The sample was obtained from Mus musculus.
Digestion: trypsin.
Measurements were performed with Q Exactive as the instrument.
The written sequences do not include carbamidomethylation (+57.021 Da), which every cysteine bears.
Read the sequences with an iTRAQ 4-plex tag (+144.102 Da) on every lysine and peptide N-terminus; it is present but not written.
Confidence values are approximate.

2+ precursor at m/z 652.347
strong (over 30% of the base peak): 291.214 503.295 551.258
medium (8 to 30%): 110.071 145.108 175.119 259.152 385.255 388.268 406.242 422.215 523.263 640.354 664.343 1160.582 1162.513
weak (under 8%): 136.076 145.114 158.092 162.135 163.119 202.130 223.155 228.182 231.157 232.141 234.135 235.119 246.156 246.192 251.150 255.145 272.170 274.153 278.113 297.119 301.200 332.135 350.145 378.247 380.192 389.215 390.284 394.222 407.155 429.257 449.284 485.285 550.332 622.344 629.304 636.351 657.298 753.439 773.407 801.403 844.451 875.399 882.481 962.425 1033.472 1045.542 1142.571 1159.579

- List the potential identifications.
  #1 NYELHPDK, 99%

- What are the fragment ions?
  - 291.214: y1 +K
- 406.242: y2 +D
- 503.295: y3 +P
- 640.354: y4 +H
- 753.439: y5 +L
- 882.481: y6 +E
- 1045.542: y7 +Y
- 259.152: b1 +N
- 422.215: b2 +Y
- 551.258: b3 +E
- 664.343: b4 +L
- 801.403: b5 +H
- 389.215: y2-17
- 485.285: y3-18
- 622.344: y4-18
- 231.157: a1
- 394.222: a2
- 523.263: a3
- 636.351: a4
- 773.407: a5
- 223.155: int. LH-28
- 235.119: int. HP
- 251.150: int. LH
- 350.145: int. HPD
- 380.192: int. ELH
- 110.071: Imm-H
- 136.076: Imm-Y
- 145.108: intact tag